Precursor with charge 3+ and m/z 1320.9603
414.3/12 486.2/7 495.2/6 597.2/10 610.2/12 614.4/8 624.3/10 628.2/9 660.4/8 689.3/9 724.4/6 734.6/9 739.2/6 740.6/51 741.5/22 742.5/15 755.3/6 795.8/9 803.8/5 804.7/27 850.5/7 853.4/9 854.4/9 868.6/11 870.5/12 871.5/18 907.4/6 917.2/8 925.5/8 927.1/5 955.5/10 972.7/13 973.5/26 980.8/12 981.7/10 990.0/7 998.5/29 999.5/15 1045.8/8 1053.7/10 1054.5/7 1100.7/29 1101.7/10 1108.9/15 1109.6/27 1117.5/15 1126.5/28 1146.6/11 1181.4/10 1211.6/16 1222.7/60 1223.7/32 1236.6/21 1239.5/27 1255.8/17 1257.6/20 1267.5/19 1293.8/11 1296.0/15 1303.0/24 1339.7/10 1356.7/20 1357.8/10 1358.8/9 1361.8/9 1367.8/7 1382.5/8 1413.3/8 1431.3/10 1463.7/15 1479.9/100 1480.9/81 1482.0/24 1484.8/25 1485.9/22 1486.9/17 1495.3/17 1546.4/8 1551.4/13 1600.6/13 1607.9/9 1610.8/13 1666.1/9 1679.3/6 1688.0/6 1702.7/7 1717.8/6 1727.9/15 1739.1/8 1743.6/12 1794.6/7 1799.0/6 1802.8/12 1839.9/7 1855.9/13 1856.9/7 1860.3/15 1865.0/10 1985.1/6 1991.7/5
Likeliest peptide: FQALQQQQQQQQN(deam)QQQQNQQPQQQQQQQQNPK (leaning, 65%); else FQALQQQQQQQQNQ(deam)QQQNQQPQQQQQQQQNPK (doubtful, 10%); else FQALQQQQQQQQ(deam)NQQQQNQQPQQQQQQQQNPK (doubtful, 10%)
Too few site-determining ions to place the modification firmly.
Organism: Saccharomyces cerevisiae
Measured neutral mass: 3959.859 Da
Identified fragments for the leading candidate: 486.2 (y4), 614.4 (y5), 870.5 (y7), 998.5 (y8), 1126.5 (y9), 1479.9 (y12), 740.6 (y12++), 1607.9 (y13), 804.7 (y13++), 868.6 (y14++), 925.5 (y15++), 1053.7 (y17++), 1117.5 (y18++), 1239.5 (y20++), 1303.0 (y21++), 1431.3 (y23++), 1495.3 (y24++), 972.7 (b8), 1100.7 (b9), 1356.7 (b11), 1484.8 (b12), 1727.9 (b14), 1855.9 (b15), 1546.4 (b25++), 724.4 (y6-H2O), 853.4 (y7-NH3), 1236.6 (y10-H2O), 1717.8 (y14-H2O), 1799.0 (y29-H2O++), 955.5 (b8-NH3), 1211.6 (b10-NH3), 1339.7 (b11-NH3), 999.5 (y8 iso1), 1101.7 (b9 iso1), 1357.8 (b11 iso1), 1480.9 (y12 iso1), 1485.9 (b12 iso1), 1856.9 (b15 iso1)

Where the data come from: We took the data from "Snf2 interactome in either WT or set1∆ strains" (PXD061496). Sample from Saccharomyces cerevisiae. Proteolysis was carried out with trypsin. Instrument | Orbitrap Fusion. Fragment m/z values are accurate only to about 0.5.